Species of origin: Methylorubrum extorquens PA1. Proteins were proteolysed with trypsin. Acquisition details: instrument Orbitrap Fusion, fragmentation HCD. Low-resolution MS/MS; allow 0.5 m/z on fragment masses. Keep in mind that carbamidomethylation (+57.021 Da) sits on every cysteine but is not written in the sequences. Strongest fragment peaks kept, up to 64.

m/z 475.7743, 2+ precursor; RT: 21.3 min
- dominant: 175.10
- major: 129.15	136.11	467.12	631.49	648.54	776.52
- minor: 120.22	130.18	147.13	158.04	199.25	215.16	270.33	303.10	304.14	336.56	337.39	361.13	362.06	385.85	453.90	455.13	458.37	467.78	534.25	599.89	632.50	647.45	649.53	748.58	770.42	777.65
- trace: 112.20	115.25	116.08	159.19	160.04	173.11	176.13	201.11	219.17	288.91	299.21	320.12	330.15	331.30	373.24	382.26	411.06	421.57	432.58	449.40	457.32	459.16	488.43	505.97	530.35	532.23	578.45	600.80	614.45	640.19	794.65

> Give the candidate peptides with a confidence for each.
YRTLIER
Probability: 95%

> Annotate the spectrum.
y1-NH3 = 158.04 | y1 = 175.10 | b2-NH3 = 303.10 | b2 = 320.12 | p-H2O^2 = 467.12 | y4 = 530.35 | b4 = 534.25 | y5-NH3 = 614.45 | y5 = 631.49 | y5 isotope = 632.50 | b5 = 647.45 | b6 = 776.52 | b6 isotope = 777.65